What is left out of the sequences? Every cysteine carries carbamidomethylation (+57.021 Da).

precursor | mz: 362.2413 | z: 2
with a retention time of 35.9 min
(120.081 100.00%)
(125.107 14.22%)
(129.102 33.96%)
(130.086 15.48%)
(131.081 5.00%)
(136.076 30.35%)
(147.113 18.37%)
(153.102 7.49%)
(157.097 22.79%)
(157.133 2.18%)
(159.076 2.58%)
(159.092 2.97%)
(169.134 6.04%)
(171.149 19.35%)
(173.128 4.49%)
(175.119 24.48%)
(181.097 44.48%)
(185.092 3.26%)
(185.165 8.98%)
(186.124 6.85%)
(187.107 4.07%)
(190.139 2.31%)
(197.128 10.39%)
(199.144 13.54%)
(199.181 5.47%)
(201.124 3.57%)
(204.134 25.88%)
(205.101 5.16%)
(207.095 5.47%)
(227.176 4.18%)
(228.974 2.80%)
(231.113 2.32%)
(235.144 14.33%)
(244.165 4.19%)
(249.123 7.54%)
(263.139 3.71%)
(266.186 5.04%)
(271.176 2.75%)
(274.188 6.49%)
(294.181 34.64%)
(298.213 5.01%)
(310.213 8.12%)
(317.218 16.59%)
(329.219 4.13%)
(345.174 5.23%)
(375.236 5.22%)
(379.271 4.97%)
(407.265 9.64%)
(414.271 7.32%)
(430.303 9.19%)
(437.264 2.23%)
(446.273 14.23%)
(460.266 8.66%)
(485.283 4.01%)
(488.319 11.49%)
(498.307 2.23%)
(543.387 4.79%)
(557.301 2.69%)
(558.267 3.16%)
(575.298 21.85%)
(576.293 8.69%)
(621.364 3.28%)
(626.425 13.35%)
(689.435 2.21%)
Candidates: none found
Observed mass: 722.468 Da

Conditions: The sample: organism: Metallosphaera javensis; material: whole cells; treatment: none (host monoculture). Proteins were digested with trypsin. Spectra from Orbitrap Exploris 480, fragmentation method HCD.